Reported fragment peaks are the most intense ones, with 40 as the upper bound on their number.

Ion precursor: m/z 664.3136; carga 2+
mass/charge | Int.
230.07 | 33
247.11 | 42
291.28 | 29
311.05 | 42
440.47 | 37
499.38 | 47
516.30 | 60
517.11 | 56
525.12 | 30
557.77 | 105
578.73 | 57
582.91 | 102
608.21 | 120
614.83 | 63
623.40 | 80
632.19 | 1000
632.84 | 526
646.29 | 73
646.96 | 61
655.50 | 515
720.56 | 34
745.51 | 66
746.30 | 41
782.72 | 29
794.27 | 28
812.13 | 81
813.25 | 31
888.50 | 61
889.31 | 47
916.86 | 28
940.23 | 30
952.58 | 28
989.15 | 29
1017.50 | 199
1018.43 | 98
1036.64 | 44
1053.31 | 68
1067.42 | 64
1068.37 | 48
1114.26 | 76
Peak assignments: 516.30 = y4, 745.51 = y6 +ND, 888.50 = y7 +E[Methyl], 1017.50 = y8 +E, 311.05 = b2 +YM[Oxidation], 812.13 = b6, 940.23 = b7 +Q, 1053.31 = b8 +L, 499.38 = y4-NH3, 794.27 = b6-H2O, 582.91 = y9 2+ or b4, 655.50 = parent-H2O 2+, 813.25 = b6 isotope, 1018.43 = y8 isotope
Ranked matches:
1. YM[Oxidation]EE[Methyl]NDQLKK 0.80

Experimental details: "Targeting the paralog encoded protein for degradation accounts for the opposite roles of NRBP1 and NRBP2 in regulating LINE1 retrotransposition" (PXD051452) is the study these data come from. This sample is of Homo sapiens origin. Sample details: strain: MCF-7; material: cells; extract: immunoprecipitate, in-gel trypsin digest. Proteins were proteolysed with trypsin. Fragments were measured at unit resolution, so match them within 0.5 m/z.